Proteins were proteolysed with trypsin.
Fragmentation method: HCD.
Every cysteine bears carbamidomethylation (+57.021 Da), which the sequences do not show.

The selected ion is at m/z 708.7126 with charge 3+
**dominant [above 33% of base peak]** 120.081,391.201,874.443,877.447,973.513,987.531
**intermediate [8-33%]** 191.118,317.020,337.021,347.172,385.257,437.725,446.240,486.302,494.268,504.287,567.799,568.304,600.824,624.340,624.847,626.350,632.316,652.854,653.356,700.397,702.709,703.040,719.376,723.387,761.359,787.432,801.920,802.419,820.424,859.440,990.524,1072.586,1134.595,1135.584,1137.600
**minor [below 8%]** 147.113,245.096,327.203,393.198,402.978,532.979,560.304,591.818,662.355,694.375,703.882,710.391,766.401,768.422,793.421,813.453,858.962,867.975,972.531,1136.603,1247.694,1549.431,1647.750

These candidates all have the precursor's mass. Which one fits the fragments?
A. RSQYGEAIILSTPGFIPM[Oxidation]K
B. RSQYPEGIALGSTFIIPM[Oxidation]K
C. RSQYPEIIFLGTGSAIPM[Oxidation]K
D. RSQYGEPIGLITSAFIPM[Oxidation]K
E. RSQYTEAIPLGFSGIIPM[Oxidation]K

C, RSQYPEIIFLGTGSAIPM[Oxidation]K.

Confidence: high, 99%
Ion assignments: y1 +K (147.113), y3 +PM[Oxidation] (391.201), y4 +I (504.287), y6 +SA (662.355), y7 +G (719.376), y8 +T (820.424), y9 +G (877.447), y10 +L (990.524), y11 +F (1137.600), b5 (632.316), b6 +E (761.359), b7 +I (874.443), b7 2+ (437.725), b8 +I (987.531), b8 2+ (494.268), b9 +F (1134.595), b9 2+ (567.799), b10 2+ +L (624.340), b11 2+ +G (652.854), y3-CH4SO (327.203), y8-H2O (802.419), y9-CH4SO (813.453), y9-H2O (859.440), b12-H2O 2+ (694.375), b14-H2O 2+ (766.401), b15-H2O 2+ (801.920), precursor-H2O 3+ (702.709), precursor-NH3 3+ (703.040), internal PM[Oxidation] (245.096), immonium F (120.081), b9 2+ M+1 (568.304), b10 2+ M+1 (624.847), b11 2+ M+1 (653.356)